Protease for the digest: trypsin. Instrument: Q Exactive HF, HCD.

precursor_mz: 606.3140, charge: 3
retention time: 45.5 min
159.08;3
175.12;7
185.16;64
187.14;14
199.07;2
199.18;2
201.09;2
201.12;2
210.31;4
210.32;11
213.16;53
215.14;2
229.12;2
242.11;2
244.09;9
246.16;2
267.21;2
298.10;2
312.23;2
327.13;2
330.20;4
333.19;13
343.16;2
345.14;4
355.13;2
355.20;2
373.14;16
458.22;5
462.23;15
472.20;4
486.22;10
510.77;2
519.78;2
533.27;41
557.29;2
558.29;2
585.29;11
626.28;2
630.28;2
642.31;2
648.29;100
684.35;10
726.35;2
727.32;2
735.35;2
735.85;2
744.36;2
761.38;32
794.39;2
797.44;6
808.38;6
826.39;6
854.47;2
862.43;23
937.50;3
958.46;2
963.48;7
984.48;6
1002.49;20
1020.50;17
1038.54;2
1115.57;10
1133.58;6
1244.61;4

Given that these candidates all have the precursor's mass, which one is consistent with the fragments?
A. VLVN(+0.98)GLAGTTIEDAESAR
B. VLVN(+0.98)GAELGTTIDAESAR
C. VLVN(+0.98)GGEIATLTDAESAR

B fits best. The matched b and y ions number 8 for A, 16 for B and 11 for C.

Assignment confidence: 0.95
Peaks accounted for: y1 at 175.12; y2 at 246.16; y3 at 333.19; y4 at 462.23; y5 at 533.27; y6 at 648.29; y7 at 761.38; y8 at 862.43; y9 at 963.48; y10 at 1020.50; y11 at 1133.58; b2 at 213.16; b3 at 312.23; b7 at 684.35; b8 at 797.44; b9 at 854.47; y6-H2O at 630.28; y7-NH3 at 744.36; y10-H2O at 1002.49; y11-H2O at 1115.57; y11-H2O^2 at 558.29; y12-H2O at 1244.61; b10-H2O at 937.50; b11-H2O at 1038.54; a2 at 185.16; int GT at 159.08; int TI-CO at 187.14; int AE at 201.09; int ID-CO at 201.12; int TI at 215.14; int ID at 229.12; int N(+0.98)GA at 244.09; int VN(+0.98)GA at 343.16; int N(+0.98)GAE at 373.14